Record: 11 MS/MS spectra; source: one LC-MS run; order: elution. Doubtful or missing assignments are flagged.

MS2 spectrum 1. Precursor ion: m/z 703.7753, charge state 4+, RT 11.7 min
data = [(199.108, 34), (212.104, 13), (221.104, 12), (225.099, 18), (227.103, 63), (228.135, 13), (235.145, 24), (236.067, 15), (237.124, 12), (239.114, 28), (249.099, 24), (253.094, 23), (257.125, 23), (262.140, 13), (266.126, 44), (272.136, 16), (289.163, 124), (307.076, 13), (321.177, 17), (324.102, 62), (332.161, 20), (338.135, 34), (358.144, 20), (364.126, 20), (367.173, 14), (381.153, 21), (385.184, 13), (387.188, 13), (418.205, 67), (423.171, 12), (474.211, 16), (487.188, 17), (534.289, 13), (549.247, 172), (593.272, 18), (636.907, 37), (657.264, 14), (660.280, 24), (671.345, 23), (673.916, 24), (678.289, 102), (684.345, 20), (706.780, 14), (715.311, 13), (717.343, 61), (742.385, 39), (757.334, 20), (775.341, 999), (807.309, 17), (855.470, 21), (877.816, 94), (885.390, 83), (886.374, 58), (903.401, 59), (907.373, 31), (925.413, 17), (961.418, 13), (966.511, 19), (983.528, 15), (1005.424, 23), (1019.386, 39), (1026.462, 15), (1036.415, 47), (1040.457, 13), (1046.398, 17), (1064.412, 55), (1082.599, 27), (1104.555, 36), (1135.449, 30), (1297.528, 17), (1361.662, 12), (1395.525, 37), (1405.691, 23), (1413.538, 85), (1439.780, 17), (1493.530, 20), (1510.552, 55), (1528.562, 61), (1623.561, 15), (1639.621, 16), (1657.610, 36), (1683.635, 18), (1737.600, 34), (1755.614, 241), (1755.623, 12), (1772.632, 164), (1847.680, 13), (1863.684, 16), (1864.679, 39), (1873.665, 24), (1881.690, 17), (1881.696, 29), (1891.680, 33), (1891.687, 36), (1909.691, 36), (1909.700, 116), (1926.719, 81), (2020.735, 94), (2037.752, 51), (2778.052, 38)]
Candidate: QQQQQQQEAYDDEDHQPEMEGGR, carrying a calcium ion in place of two protons (+37.947 Da) at an undetermined site
Probability correct: 90%
Protein: HSP40, subfamily A (PF3D7_1437900, Q8IL88); Observed mass: 2811.072 Da
Assigned peaks: int. PE-CO 199.108; int. DH-CO 225.099; int. PE 227.103; b2-H2O 239.114; int. DH 253.094; b2 257.125; int. HQ 266.126; y3-NH3 272.136; y3 289.163; int. PEM 358.144; b3-H2O 367.173; int. DHQ 381.153; b3 385.184; y4 418.205; int. PEME 487.188; y5 549.247; y6-H2O 660.280; y6 678.289; y7-H2O 757.334; y7 775.341; y8-H2O 885.390; y8-NH3 886.374; y8 903.401; b16 2+ 1019.386; a8 1036.415; y9 1040.457; b8-H2O 1046.398; b8 1064.412; b9 1135.449; b11-H2O 1395.525; b11 1413.538; b12-H2O 1510.552; b12 1528.562; b13 1657.610; b14-NH3 1755.614; b14 1772.632; a15 1881.696; b15-H2O 1891.680; b15 1909.691; b16-NH3 2020.735; b16 2037.752

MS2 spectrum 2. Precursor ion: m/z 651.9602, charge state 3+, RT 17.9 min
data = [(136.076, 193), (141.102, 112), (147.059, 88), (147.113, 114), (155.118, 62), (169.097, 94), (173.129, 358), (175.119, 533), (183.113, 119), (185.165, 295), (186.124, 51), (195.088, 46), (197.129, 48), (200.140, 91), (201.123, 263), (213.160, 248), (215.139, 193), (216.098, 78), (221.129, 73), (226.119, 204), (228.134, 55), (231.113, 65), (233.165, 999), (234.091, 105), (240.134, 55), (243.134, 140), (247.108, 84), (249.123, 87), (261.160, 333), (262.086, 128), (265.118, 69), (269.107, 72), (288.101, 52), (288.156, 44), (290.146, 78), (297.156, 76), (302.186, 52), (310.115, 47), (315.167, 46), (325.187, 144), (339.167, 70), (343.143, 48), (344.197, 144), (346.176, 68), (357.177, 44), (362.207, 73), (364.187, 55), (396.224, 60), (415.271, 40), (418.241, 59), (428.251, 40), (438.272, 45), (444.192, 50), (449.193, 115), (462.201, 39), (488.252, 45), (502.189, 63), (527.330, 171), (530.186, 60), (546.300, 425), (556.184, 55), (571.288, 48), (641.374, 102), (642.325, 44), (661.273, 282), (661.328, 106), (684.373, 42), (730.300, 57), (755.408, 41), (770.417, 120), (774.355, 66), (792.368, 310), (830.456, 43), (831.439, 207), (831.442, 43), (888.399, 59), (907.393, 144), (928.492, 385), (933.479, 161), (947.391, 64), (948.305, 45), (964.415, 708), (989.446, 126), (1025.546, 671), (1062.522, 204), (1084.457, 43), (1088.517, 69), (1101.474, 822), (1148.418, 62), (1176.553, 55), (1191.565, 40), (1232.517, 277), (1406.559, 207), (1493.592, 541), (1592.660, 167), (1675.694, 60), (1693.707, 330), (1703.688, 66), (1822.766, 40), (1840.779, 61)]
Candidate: LFTVSC[Propionamide]MHGDMDQKDR
Probability correct: 90%
Calculated mass: 1952.8543 Da; Share of listed intensity explained: 55%; Cleavages seen: 15 of 15; Protein: RNA helicase (PF3D7_1468700, Q8IKF0); Observed mass: 1952.859 Da; Residues whose order the peaks leave open: none
Assigned peaks: int. TV-CO 173.129; y1 175.119; int. TV-H2O 183.113; int. HG 195.088; int. TV 201.123; int. FT-CO 221.129; int. FT-H2O 231.113; a2 233.165; int. SC[Propionamide]-CO 234.091; int. FT 249.123; b2 261.160; int. SC[Propionamide] 262.086; int. MH 269.107; int. TVS 288.156; y2 290.146; int. HGD 310.115; b3-H2O 344.197; b3 362.207; y3 418.241; int. TVSC[Propionamide] 462.201; int. SC[Propionamide]MH 530.186; y4 546.300; y5 661.328; y6-H2O 774.355; y6 792.368; y7 907.393; y8-NH3 947.391; y8 964.415; y9-NH3 1084.457; y9 1101.474; y10 1232.517; y11 1406.559; y12 1493.592; y13 1592.660; y14-H2O 1675.694; y14 1693.707; y15-H2O 1822.766; y15 1840.779

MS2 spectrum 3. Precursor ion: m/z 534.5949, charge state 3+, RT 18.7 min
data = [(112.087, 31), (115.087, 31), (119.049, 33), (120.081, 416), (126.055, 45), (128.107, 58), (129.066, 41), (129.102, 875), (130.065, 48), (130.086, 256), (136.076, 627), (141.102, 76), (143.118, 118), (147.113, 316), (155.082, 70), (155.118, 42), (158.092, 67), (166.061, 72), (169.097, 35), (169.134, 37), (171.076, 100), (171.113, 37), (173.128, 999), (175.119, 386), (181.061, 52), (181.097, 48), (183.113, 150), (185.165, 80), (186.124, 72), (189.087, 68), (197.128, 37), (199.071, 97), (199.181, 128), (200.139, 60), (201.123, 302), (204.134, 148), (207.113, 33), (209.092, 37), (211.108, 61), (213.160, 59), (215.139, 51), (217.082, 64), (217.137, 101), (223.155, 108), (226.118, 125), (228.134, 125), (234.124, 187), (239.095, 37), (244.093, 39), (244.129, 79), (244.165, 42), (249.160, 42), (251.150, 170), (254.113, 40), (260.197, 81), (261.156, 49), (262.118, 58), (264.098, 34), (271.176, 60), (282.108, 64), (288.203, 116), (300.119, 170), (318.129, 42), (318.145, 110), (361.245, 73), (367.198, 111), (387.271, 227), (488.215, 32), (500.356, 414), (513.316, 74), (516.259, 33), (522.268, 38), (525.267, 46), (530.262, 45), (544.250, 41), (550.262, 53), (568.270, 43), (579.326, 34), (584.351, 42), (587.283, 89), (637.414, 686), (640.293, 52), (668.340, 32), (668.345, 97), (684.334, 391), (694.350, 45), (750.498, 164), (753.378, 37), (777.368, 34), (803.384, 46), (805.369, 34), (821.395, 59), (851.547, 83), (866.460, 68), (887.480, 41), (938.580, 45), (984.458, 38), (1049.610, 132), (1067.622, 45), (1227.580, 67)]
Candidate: none found
Observed mass: 1600.763 Da

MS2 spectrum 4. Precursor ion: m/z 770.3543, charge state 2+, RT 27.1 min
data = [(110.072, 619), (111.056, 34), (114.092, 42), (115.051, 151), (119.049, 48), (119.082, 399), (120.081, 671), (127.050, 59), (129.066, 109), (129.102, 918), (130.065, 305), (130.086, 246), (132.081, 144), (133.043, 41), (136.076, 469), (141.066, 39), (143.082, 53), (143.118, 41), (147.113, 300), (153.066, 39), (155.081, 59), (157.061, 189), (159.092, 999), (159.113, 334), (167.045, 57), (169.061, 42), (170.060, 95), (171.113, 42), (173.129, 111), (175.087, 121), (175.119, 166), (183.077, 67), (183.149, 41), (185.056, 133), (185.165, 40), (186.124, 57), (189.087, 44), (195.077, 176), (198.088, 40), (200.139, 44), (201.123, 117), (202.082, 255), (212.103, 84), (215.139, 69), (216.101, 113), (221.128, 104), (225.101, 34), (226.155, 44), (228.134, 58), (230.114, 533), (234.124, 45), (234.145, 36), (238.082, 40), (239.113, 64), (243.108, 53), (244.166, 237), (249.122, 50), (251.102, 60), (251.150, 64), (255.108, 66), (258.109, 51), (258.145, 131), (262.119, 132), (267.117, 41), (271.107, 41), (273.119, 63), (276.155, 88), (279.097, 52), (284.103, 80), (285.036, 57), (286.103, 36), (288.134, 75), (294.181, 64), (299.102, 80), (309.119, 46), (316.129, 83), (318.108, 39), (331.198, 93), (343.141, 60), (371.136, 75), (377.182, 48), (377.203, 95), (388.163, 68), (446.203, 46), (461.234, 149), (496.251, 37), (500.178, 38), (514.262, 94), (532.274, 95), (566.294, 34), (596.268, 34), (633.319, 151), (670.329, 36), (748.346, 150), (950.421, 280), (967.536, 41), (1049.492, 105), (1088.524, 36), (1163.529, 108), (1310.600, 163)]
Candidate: TQFNVW[Oxidation]DTAGQEK
Probability correct: 90%
Calculated mass: 1538.7001 Da; Share of listed intensity explained: 41%; Cleavages seen: 10 of 12; Protein: GTP-binding nuclear protein Ran (P38545); Observed mass: 1538.694 Da; Residues whose order the peaks leave open: T1-Q2, G10-Q11
Assigned peaks: immonium F 120.081; y1-H2O 129.102; y1-NH3 130.086; y1 147.113; immonium W 159.092; b2-H2O 212.103; b2 230.114; y2-H2O 258.145; y2 276.155; b3 377.182; y4 461.234; y5-H2O 514.262; y5 532.274; y6 633.319; y7 748.346; y8 950.421; y9 1049.492; y10 1163.529; y11 1310.600

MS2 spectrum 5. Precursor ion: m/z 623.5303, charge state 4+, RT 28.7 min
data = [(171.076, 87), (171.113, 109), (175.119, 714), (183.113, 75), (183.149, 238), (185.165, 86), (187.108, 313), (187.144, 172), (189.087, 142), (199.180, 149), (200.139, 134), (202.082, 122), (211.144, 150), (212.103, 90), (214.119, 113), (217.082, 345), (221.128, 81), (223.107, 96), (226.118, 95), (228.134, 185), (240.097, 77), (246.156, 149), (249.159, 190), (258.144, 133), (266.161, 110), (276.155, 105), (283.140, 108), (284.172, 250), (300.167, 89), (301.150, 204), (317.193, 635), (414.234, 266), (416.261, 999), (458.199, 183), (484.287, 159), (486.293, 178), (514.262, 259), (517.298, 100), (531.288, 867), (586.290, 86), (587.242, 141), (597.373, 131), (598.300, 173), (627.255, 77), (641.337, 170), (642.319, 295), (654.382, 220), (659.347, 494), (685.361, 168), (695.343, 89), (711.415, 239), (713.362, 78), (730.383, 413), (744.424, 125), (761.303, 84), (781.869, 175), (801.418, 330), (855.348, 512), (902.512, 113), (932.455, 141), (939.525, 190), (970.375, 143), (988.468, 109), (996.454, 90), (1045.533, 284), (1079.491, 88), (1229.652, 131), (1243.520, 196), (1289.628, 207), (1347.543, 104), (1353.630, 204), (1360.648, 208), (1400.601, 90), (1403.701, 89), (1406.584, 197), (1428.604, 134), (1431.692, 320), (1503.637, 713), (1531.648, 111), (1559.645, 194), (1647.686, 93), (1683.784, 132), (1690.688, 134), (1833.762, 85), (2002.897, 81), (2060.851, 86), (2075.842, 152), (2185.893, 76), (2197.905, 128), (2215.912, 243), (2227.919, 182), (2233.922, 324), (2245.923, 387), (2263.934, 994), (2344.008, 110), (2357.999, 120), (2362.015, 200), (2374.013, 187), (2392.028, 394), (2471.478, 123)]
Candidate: not identified
Observed mass: 2490.092 Da

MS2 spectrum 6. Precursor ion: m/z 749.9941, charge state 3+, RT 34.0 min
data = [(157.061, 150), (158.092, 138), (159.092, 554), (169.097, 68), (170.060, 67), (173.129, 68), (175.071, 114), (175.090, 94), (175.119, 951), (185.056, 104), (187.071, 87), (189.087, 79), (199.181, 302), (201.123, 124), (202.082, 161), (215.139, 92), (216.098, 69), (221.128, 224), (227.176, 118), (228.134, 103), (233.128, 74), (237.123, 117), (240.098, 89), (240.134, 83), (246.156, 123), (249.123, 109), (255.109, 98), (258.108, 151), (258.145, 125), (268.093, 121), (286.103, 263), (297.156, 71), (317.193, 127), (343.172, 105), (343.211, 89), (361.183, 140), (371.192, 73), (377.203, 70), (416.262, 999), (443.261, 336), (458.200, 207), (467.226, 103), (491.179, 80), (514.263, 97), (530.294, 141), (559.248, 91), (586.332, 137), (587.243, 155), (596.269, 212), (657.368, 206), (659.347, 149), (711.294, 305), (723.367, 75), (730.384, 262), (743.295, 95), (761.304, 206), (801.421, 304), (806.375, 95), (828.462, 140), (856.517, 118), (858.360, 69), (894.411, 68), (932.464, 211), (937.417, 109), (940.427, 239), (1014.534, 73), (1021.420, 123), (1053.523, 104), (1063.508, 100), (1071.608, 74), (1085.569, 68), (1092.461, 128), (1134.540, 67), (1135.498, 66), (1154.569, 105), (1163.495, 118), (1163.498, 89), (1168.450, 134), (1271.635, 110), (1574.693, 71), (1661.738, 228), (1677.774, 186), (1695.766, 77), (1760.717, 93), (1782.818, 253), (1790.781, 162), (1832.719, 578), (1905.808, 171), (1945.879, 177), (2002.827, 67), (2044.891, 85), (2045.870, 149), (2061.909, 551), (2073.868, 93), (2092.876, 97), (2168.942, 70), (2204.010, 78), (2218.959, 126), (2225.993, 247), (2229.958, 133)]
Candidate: no peptide assigned
Observed mass: 2246.960 Da

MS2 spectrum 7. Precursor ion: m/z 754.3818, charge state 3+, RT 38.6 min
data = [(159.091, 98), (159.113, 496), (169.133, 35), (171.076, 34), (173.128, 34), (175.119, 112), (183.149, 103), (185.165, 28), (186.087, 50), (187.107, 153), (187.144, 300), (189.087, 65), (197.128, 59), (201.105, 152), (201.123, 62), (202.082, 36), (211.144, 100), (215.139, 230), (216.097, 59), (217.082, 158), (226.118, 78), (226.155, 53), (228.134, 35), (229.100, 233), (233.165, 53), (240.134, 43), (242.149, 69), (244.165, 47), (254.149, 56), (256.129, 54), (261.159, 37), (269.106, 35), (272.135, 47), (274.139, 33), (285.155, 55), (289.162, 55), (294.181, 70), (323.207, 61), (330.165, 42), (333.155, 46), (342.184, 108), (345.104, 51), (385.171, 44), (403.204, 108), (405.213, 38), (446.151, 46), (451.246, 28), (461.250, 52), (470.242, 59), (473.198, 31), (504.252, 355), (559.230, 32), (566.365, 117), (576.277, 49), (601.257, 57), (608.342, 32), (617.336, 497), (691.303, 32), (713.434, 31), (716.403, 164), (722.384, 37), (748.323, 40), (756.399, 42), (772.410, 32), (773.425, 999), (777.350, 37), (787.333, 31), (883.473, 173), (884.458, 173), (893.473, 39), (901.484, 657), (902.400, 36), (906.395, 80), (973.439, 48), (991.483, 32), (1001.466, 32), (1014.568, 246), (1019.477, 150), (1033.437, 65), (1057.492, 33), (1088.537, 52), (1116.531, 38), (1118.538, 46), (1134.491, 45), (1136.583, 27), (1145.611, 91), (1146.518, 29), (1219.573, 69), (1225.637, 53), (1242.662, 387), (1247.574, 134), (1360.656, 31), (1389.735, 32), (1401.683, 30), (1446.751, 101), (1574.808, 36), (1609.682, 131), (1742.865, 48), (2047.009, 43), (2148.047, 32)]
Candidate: ITGGN[Deamidated]DKQGFPMIQGVLTNNR
Probability correct: 85%
Runners-up: something else, probability 15%
Calculated mass: 2260.1270 Da; Share of listed intensity explained: 67%; Cleavages seen: 17 of 20; Protein: 40S ribosomal protein S6 (PF3D7_1342000, Q8IDR9); Observed mass: 2260.124 Da; Residues whose order the peaks leave open: G3-D6
Assigned peaks: y1 175.119; int. QG 186.087; a2 187.144; b2-H2O 197.128; int. PM-CO 201.105; b2 215.139; int. TN 216.097; int. PM 229.100; int. IQ 242.149; a3 244.165; b3-H2O 254.149; y2-NH3 272.135; int. QGV 285.155; y2 289.162; int. QGF 333.155; int. PMI 342.184; int. GGN[Deamidated]D 345.104; y3 403.204; y8 2+ 451.246; int. KQGF 461.250; int. PMIQ 470.242; y4 504.252; b6 559.230; y5 617.336; y6 716.403; y7-NH3 756.399; y7 773.425; y8-H2O 883.473; y8-NH3 884.458; y8 901.484; a10 991.483; b10-H2O 1001.466; y9 1014.568; b10 1019.477; a11 1088.537; b11 1116.531; y10 1145.611; a12 1219.573; y11-NH3 1225.637; y11 1242.662; b12 1247.574; b13 1360.656; y12 1389.735; y13 1446.751; y14 1574.808; y19 2047.009; y20 2148.047

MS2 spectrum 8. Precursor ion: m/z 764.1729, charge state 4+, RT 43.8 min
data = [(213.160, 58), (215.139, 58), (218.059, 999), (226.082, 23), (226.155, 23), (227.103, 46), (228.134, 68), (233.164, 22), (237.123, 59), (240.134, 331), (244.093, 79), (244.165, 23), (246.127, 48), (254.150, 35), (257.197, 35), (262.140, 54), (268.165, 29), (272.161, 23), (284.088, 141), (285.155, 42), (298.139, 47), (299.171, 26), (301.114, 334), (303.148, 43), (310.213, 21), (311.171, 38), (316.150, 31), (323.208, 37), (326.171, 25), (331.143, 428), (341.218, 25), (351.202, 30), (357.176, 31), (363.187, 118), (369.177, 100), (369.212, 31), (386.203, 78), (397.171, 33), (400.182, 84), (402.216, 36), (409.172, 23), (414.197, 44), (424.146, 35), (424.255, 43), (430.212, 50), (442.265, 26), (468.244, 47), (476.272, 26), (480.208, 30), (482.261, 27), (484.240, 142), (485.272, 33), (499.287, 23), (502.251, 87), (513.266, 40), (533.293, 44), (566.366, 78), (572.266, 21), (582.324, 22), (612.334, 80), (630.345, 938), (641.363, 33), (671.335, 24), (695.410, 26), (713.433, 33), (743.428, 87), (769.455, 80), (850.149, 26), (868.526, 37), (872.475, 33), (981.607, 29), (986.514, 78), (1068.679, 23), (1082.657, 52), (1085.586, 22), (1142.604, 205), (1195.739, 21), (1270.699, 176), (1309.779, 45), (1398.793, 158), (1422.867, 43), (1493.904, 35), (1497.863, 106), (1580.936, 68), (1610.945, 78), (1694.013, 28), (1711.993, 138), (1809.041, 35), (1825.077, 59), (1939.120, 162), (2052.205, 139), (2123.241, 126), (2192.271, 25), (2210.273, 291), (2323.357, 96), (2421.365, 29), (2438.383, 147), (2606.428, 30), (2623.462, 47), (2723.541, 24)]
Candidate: GC[Carbamidomethyl]IVGQDLSALNLTLVKKGVNEIPGLTDK as its M+1 isotope
Probability correct: 99%
Calculated mass: 3051.6638 Da; Share of listed intensity explained: 75%; Cleavages seen: 25 of 28; Protein: 40S ribosomal protein S6 (PF3D7_1342000, Q8IDR9); Observed mass: 3052.662 Da (M+1 peak); Residues whose order the peaks leave open: G1-C2, G5-Q6, D28-K29
Assigned peaks: int. IV 213.160; int. LT 215.139; b2 218.059; int. LN 228.134; int. QD 244.093; int. LSA-H2O 254.150; int. KK 257.197; y2 262.140; int. IPG 268.165; int. LSA 272.161; int. VGQ 285.155; int. DLS-H2O 298.139; int. ALN 299.171; int. GQD 301.114; a3 303.148; int. DLS 316.150; b3 331.143; int. LNL 341.218; int. QDL 357.176; y3 363.187; int. PGLT 369.212; int. SALN 386.203; int. VGQD 400.182; a4 402.216; int. GQDL 414.197; b4 430.212; int. LNLT 442.265; y4 476.272; int. PGLTD 484.240; y5 533.293; y6-H2O 612.334; y6 630.345; y7 743.428; y8 872.475; y9 986.514; y10 1085.586; y11 1142.604; y12 1270.699; y13 1398.793; y14 1497.863; y15 1610.945; y16 1711.993; y17 1825.077; y18 1939.120; y19 2052.205; y20 2123.241; y21-H2O 2192.271; y21 2210.273; y22 2323.357; y23-NH3 2421.365; y23 2438.383; y25-NH3 2606.428; y25 2623.462

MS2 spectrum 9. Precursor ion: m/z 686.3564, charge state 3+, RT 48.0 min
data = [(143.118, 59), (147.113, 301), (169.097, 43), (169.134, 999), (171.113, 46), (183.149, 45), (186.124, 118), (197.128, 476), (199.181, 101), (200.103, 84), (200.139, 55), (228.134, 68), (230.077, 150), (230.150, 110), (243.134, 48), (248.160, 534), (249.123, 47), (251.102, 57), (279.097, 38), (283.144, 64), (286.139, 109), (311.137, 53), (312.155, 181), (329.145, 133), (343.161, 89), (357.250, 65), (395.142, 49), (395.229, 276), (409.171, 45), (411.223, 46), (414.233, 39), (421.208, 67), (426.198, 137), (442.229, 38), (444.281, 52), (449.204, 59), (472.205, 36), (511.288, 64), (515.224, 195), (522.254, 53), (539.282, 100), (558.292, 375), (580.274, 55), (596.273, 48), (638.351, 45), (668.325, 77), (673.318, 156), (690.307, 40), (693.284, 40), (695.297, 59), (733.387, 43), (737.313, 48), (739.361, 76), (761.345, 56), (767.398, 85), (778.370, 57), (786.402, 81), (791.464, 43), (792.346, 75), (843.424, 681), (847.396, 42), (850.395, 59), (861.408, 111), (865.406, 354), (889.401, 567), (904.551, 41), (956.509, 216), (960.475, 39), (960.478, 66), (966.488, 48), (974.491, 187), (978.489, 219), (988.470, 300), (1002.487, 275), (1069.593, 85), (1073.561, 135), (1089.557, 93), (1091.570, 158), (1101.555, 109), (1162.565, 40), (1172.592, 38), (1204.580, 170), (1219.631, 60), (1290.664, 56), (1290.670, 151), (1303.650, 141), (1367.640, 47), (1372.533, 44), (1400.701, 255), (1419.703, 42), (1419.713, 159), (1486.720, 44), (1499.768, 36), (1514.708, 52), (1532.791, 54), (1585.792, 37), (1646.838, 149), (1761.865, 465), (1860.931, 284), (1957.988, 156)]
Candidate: no peptide assigned
Observed mass: 2056.047 Da

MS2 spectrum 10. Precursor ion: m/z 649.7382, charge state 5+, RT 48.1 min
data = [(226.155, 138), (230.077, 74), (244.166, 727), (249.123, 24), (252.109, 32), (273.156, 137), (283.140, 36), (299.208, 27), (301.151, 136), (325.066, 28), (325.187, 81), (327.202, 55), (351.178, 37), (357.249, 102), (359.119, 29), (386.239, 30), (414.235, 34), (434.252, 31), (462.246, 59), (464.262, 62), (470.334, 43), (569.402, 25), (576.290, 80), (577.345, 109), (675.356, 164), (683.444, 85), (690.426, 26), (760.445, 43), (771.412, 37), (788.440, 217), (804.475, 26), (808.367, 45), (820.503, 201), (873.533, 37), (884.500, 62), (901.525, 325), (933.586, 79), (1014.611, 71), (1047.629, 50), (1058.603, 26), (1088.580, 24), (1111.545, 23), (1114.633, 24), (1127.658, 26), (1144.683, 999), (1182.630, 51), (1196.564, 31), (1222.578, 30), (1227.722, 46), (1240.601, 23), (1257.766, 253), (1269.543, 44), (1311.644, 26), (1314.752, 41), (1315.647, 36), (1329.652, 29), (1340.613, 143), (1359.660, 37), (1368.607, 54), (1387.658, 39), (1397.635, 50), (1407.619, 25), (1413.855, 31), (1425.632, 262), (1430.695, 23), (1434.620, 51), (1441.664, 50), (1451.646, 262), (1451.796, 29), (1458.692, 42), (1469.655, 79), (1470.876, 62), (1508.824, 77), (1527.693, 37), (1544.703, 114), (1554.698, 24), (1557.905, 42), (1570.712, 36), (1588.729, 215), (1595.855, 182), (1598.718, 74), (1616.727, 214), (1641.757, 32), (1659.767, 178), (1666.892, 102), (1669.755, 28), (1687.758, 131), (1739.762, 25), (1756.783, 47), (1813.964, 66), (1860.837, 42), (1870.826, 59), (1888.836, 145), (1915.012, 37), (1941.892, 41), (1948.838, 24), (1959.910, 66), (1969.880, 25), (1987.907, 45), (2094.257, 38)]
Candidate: NDEELNKFLAGVTFASGGVLPNIHNVLLPK and a calcium ion in place of two protons (+37.947 Da), position not fixed by the fragments
Probability correct: 90%
Protein: Histone H2A (P40282); Observed mass: 3243.655 Da
Assigned peaks: y2-H2O 226.155; b2 230.077; y2 244.166; int. TF 249.123; int. HN 252.109; int. SGGV 301.151; int. LPN 325.187; int. NVL 327.202; int. HNV 351.178; y3 357.249; b3 359.119; int. PNIH 462.246; int. IHNV 464.262; y4 470.334; y5 569.402; int. PNIHN 576.290; int. PNIHNV 675.356; y6 683.444; y7 820.503; y8 933.586; y9 1047.629; y10-NH3 1127.658; y10 1144.683; y11 1257.766; b11 1269.543; a12 1340.613; b12 1368.607; y13 1413.855; a13 1441.664; b13-H2O 1451.646; b13 1469.655; y14 1470.876; y15 1557.905; a14 1588.729; b14-H2O 1598.718; b14 1616.727; a15 1659.767; b15-H2O 1669.755; b15 1687.758; b16-H2O 1756.783; a18 1860.837; b18-H2O 1870.826; b18 1888.836; a19 1959.910; b19-H2O 1969.880; b19 1987.907

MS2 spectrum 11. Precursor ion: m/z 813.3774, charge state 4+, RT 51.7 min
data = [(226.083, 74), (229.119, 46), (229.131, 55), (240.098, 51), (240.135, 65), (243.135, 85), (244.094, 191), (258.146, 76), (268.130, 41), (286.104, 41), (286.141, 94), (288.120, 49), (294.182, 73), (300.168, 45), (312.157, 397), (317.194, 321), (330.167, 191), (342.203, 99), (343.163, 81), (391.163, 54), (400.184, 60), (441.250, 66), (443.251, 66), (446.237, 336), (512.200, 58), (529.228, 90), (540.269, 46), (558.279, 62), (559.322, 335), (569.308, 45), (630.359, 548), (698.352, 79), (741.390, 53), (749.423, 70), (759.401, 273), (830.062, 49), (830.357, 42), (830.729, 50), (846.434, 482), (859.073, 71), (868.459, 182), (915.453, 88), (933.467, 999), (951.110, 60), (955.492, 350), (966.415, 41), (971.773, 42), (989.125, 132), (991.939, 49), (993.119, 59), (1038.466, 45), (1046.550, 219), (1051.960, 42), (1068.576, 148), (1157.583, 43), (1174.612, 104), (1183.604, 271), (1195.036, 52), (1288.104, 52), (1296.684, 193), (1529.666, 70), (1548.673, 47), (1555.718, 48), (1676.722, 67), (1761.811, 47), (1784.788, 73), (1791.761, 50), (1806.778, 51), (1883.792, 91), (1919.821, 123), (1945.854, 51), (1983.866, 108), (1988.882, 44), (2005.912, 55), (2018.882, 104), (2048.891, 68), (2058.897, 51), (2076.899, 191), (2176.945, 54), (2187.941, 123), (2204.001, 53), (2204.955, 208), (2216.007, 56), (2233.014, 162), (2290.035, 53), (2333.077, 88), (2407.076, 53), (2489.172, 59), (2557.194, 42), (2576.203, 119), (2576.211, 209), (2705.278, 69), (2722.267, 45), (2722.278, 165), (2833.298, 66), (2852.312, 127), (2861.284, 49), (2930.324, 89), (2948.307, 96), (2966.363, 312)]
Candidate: ADVNEFSGVVHLVSYEYEQISSEALEAAR plus a calcium ion in place of two protons (+37.947 Da), site not determined
Probability correct: 90%
Protein: 60S ribosomal protein L10, putative (PF3D7_1414300, Q8ILV2); Observed mass: 3249.480 Da
Assigned peaks: int. NE-H2O 226.083; y2-NH3 229.131; int. LE 243.135; int. NE 244.094; a3 258.146; b3-H2O 268.130; b3 286.141; int. SEA 288.120; y3-NH3 300.168; y3 317.194; int. VNE 343.163; int. NEF 391.163; b4 400.184; y4 446.237; b5-NH3 512.200; b5 529.228; y5 559.322; y6 630.359; y7-H2O 741.390; y7 759.401; y22 3+ 830.062; y8 846.434; y23 3+ 859.073; y9-H2O 915.453; y9 933.467; y25 3+ 951.110; y26 3+ 989.125; y17 2+ 991.939; y10 1046.550; y11-NH3 1157.583; y11 1174.612; y23 2+ 1288.104; b16 1784.788; y16 1883.792; a18 2048.891; b18-H2O 2058.897; b18 2076.899; a19 2176.945; b19-NH3 2187.941; b19 2204.955; y19-NH3 2216.007; y19 2233.014; y23-H2O 2557.194; y24 2722.267; y25-H2O 2833.298

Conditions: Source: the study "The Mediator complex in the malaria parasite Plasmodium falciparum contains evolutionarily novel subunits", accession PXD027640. Taxonomy: Plasmodium falciparum 3D7. Co-immunoprecipitation of HA-tagged PfMed31 from P. falciparum 3D7 parasites; bound proteins analysed by LC-MS/MS on a Q Exactive. Recorded for this sample: strain: 3D7; genotype: PfMed31 HA-tagged; treatment: bait: PfMed31-HA. Digestion protease: trypsin. The measurements were made on Q Exactive.